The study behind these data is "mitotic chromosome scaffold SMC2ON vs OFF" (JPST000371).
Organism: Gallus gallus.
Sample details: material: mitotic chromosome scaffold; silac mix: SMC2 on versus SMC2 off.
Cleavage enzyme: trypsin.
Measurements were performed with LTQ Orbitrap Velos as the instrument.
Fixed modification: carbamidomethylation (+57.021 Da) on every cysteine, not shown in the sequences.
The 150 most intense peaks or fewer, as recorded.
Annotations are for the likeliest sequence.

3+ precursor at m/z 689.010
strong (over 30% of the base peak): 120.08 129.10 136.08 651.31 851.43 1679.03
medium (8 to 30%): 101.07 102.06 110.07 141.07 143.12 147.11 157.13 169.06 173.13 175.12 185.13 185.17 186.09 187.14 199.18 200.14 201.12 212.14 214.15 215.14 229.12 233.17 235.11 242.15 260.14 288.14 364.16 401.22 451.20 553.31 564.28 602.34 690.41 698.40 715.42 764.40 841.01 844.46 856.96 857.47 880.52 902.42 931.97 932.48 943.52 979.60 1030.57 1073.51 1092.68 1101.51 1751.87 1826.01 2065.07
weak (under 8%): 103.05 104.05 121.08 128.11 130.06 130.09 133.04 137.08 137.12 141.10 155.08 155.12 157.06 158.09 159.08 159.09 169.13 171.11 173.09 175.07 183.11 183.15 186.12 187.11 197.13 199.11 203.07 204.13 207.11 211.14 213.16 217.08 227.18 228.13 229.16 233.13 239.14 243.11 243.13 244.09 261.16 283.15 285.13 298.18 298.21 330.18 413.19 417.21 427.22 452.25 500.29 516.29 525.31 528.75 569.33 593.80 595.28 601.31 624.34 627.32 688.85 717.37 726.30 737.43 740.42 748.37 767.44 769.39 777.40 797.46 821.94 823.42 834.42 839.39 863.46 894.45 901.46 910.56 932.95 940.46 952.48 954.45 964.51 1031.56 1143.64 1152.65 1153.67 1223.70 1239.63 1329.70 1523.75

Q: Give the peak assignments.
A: 120.08 -> Imm-F, 851.43 -> y_8, 129.10 -> y_1-H2O, 651.31 -> y_6, 101.07 -> Imm-Q, 110.07 -> Imm-H, 764.40 -> y_7, 451.20 -> y_4, 1751.87 -> y_15, 1101.51 -> b_9, 147.11 -> y_1, 186.09 -> b_2, 1073.51 -> a_9, 564.28 -> y_5, 932.48 -> y_16-NH3²⁺ isotope, 169.06 -> b_2-NH3, 931.97 -> y_16-NH3²⁺, 364.16 -> y_3, 130.09 -> y_1-NH3, 940.46 -> y_16²⁺, 158.09 -> a_2, 964.51 -> y_9, 133.04 -> Imm-C(cam), 204.13 -> y_2, 187.11 -> y_2-NH3, 1523.75 -> y_13, 121.08 -> Imm-F isotope, 186.12 -> y_2-H2O, 954.45 -> b_8, 413.19 -> internal-FHQ, 1239.63 -> y_11, 417.21 -> y_8-H2O²⁺

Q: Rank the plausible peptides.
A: ANQDIFHQFISLSLSCGK - 0.99